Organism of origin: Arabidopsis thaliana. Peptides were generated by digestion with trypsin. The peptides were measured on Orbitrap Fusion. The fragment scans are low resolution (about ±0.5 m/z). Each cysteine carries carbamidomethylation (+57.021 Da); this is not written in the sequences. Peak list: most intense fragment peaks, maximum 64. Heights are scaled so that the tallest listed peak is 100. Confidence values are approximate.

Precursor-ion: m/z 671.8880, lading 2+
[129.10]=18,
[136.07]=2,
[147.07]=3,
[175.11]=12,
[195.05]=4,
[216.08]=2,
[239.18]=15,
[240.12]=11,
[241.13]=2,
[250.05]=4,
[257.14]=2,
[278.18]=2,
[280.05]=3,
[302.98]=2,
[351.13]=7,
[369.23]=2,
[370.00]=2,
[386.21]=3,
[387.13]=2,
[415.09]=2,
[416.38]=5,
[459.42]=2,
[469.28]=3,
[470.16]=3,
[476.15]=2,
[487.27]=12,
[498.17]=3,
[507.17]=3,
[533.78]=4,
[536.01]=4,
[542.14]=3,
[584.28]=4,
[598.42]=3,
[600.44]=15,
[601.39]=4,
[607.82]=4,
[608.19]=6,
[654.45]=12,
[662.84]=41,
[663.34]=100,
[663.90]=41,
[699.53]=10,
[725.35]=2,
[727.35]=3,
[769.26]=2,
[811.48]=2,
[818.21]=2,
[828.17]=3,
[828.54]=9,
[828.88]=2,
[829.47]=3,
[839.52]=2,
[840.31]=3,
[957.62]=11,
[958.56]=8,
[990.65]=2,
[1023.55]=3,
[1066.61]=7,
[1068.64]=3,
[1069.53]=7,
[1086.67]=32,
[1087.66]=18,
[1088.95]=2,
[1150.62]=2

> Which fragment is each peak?
y1 175.11; y3 416.38; y5 600.44; y6 699.53; y7 828.54; y8 957.62; y9 1086.67; b2 257.14; b3 386.21; y4-H2O 469.28; y7-NH3 811.48; y9-H2O 1068.64; y9-NH3 1069.53; b2-H2O 239.18; b3-NH3 369.23; b4-NH3 498.17; b6-H2O 725.35; b7-NH3 839.52; b9-NH3 1023.55; b10-H2O 1150.62; y4 or a4 487.27; prec-H2O 2+ 663.34; y5 isotope 601.39; y8 isotope 958.56; y9 isotope 1087.66

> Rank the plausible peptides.
* QKEEEVLALKR | firm, 99%

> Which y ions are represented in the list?
y1, y3, y5, y6, y7, y8 and y9.

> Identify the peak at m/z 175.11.
m/z 175.11 is y1: the last residue (R), charge 1+.